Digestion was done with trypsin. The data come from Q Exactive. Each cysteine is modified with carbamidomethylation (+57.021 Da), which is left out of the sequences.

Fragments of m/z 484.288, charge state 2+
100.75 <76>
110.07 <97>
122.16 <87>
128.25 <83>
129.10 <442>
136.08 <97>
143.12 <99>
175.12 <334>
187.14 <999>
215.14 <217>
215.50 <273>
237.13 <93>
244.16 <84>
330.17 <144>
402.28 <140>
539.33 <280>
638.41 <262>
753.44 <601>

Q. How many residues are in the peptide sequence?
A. Peptide length = 8 residues.

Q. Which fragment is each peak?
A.
ion	m/z
y1+	175.12
y3+	402.28
y4+	539.33
y5+	638.41
y6+	753.44
b2+	215.14
b3+	330.17
a2+	187.14
int. VH	237.13
imm. H	110.07

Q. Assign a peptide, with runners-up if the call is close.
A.
* TLDVHVKR | 0.99

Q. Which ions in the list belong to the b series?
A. b2 and b3.

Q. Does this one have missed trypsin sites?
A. Yes: after K7 (1 in all).